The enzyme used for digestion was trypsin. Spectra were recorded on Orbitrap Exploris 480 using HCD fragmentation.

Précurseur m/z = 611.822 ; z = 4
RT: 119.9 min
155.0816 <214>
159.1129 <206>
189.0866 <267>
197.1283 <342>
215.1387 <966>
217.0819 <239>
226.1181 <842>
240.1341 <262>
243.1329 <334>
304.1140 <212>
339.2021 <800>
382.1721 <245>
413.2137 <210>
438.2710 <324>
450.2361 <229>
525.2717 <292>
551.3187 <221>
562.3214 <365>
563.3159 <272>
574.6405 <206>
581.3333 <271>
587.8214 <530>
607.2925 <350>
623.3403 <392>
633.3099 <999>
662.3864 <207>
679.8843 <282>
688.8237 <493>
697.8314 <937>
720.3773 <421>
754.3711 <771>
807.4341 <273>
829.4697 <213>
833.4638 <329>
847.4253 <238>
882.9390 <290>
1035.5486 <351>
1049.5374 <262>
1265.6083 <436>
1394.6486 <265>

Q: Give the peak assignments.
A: 413.21 is y3, 607.29 is y4, 720.38 is y5, 833.46 is y6, 1049.54 is y8, 525.27 is y8++, 1265.61 is y10, 633.31 is y10++, 1394.65 is y11, 697.83 is y11++, 754.37 is y12++, 847.43 is y14++, 882.94 is y15++, 243.13 is b2, 581.33 is b5, 688.82 is y11-H2O++, 450.24 is b4-H2O, 563.32 is b5-H2O, 662.39 is b6-H2O, 215.14 is a2, 189.09 is internal ES-CO, 217.08 is internal ES, 226.12 is internal PQ, 304.11 is internal SES, 339.20 is internal LPQ, 438.27 is internal PQLV

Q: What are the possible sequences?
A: ELPQLVASVIESESEILH(cam)HEK
Assignment confidence: 0.85
Close rivals: -

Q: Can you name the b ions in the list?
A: b2 and b5.